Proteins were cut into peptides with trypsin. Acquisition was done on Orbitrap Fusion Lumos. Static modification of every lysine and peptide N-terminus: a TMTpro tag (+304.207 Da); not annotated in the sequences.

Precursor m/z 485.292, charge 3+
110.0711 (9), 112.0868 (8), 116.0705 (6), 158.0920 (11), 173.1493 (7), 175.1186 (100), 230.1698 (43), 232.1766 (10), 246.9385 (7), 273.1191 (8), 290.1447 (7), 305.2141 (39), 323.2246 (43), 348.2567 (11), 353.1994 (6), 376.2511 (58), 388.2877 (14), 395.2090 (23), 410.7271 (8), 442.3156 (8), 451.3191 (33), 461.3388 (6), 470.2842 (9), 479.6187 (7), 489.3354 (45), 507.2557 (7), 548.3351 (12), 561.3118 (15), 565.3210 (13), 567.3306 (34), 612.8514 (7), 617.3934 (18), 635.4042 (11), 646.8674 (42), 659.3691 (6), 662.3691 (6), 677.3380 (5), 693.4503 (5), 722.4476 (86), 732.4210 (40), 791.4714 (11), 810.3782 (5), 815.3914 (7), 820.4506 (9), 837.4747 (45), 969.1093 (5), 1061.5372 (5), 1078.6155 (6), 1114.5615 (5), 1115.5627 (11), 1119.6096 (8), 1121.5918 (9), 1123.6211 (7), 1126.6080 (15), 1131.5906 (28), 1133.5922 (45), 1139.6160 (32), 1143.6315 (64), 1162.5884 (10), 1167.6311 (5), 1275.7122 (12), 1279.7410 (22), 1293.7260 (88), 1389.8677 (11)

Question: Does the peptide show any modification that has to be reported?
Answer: Yes, it carries deamidation on N4.

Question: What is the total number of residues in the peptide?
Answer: A total of 7 residues.

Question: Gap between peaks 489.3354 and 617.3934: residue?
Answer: Measured gap 128.0580 versus residue mass 128.0586: a match to glutamine (Q).

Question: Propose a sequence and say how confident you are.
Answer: {"AIQN[Deamidated]KDR": "99%"}

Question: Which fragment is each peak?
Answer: y1 +R (175.1186); y2 +D (290.1447); y3 +K (722.4476); y4 +N[Deamidated] (837.4747); y6 +IQ (1078.6155); b1 +A (376.2511); b2 +I (489.3354); b3 +Q (617.3934); b4 +N[Deamidated] (732.4210); b6 +KD (1279.7410); y1-NH3 (158.0920); y2-NH3 (273.1191); y4-NH3 (820.4506); y4-NH3 2+ (410.7271); a1 (348.2567); a2 (461.3388); parent-NH3 3+ (479.6187); R-NH3 immonium (112.0868); intact tag (305.2141)

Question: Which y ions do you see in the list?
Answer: y1, y2, y3, y4 and y6.